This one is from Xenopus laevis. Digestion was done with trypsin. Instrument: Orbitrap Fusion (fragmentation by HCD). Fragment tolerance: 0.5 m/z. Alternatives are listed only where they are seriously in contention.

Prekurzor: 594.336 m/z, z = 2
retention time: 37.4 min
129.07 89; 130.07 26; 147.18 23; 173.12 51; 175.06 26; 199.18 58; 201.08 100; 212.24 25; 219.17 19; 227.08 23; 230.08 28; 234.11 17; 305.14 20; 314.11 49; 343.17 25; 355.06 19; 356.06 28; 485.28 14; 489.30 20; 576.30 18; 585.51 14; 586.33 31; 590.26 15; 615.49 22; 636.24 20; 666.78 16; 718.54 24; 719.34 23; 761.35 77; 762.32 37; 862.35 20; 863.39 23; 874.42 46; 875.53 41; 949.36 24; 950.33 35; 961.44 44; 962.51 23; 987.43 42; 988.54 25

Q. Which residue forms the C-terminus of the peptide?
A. That is lysine (K).

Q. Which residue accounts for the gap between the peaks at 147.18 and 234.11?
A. The residue mass of serine (S) is 87.03, which matches the gap of 86.93.

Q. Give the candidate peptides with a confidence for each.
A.
  AELLGNTALASK, probability 99%

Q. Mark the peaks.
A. y1 at 147.18; y2 at 234.11; y3 at 305.14; y5 at 489.30; y6 at 590.26; y8 at 761.35; y9 at 874.42; y10 at 987.43; b2 at 201.08; b3 at 314.11; y1-H2O at 129.07; y10-H2O^2+ at 485.28; a2 at 173.12; prec-H2O^2+ at 585.51; y8 13C at 762.32; y10 13C at 988.54

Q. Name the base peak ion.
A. The peak at m/z 201.08 is assigned to b2, which represents the first 2 residues (AE), charge 1+.

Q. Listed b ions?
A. b2 and b3.

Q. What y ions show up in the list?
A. y1, y2, y3, y5, y6, y8, y9 and y10.